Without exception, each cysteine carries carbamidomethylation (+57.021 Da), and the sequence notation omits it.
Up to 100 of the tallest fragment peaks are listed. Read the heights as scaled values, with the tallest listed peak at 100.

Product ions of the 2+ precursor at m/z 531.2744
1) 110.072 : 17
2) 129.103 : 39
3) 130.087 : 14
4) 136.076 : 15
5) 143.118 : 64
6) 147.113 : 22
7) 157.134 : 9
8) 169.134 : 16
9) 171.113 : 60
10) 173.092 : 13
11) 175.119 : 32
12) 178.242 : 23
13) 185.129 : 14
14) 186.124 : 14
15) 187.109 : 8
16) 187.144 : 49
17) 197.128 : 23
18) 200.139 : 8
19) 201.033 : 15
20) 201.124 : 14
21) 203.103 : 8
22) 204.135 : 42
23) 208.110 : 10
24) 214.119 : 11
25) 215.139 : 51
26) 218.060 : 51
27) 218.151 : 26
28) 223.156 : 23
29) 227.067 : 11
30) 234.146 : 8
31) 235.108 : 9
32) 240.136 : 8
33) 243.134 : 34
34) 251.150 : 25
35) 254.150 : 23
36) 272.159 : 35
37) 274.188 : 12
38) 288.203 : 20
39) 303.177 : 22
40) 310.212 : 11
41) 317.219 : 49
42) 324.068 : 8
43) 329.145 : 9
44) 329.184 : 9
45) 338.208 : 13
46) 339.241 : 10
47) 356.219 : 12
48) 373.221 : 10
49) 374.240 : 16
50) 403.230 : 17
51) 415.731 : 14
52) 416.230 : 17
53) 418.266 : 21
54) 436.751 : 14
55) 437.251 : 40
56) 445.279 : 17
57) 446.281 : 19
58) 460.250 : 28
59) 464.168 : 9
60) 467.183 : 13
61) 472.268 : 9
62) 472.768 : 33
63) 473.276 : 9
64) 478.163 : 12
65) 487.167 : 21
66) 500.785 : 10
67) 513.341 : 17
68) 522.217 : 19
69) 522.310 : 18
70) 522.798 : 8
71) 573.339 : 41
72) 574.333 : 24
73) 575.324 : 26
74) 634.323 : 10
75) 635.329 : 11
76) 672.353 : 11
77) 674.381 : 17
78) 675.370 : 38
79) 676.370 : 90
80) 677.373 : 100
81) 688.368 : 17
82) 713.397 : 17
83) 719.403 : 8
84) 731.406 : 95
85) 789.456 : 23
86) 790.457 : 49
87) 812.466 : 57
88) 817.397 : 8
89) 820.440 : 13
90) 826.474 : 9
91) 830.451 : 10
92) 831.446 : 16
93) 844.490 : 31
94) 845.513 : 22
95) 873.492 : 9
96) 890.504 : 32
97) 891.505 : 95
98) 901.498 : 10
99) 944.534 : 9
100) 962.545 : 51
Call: GCIGTISPTR
P(correct): 90%
Modifications: only the fixed ones
Chemical formula: C43H76N14O15S
Precursor error: +0.7 ppm
Matched intensity: 14%
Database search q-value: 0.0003
Precursor neutral mass: 1060.534 Da
Residues whose order the peaks leave open: G1-C2, P8-T9
Marked peaks: y1 (175.119), b2 (218.060), y6-NH3 2+ (329.184), y3 (373.221), y4 (460.250), y5 (573.339), y6 (674.381), y7-H2O (713.397), y7 (731.406), y8-H2O (826.474), y8 (844.490)
Probable second peptide in the scan: VATLTEAGVAK, 2+, precursor 530.31. Ions: y1 (147.113), b2 (171.113), y2 (218.151), b3 (272.159), y3 (317.219), y4 (374.240), y5 (445.279), y7 (675.370)

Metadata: Taxonomy: Moorella thermoacetica ATCC 39073. Recorded for this sample: strain: ATCC 39073. Proteolytic enzyme: trypsin. Data were collected with HCD fragmentation on Orbitrap Fusion Lumos.